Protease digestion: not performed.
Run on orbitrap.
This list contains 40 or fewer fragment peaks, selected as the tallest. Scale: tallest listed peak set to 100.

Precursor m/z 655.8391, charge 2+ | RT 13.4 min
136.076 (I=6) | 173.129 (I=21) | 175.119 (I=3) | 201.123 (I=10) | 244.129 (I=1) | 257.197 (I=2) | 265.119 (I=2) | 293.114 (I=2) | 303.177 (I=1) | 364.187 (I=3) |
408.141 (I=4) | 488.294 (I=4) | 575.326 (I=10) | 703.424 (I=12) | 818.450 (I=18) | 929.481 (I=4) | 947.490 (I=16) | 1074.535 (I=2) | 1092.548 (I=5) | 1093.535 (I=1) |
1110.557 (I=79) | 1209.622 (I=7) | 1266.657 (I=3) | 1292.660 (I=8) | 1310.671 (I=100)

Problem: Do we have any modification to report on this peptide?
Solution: Modifications to report: none.

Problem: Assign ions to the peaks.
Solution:
175.119: y1
303.177: y2
488.294: y4
575.326: y5
703.424: y6
818.450: y7
947.490: y8
1110.557: y9
1209.622: y10
201.123: b2
364.187: b3
929.481: y8-H2O
1092.548: y9-H2O
1093.535: y9-NH3
173.129: a2
1310.671: precursor
244.129: int(DK)
265.119: int(YE-CO)
293.114: int(YE)
408.141: int(YED)
136.076: Y immonium

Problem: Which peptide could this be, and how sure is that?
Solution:
* TVYEDKSGKQR	very high, 99%